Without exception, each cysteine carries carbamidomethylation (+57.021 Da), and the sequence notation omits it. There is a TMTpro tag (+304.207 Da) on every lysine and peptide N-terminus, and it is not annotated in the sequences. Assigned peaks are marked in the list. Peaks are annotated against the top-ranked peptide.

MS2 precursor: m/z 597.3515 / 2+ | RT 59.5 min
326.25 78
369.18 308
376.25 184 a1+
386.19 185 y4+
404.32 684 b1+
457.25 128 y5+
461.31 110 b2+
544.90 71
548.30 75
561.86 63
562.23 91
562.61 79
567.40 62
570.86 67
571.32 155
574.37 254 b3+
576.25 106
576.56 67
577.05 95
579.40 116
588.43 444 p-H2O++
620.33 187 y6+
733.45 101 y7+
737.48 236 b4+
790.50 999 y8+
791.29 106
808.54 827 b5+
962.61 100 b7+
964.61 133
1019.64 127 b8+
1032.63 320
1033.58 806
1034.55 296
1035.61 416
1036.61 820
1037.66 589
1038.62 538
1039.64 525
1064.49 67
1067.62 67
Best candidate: VGLYAPGGR, 99%
Mods: only the fixed ones | Calculated mass: 1192.6889 Da | Intensity explained: 43% | Organism: Streptomyces formicae | Neutral mass: 1192.688 Da

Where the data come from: Species sampled: Streptomyces formicae. Experimental condition: material: whole-cell biomass; medium: SFM agar; time: 5 days growth. The proteins were cleaved with trypsin. Setup: Orbitrap Eclipse, CID. Fragments were measured at unit resolution, so match them within 0.5 m/z.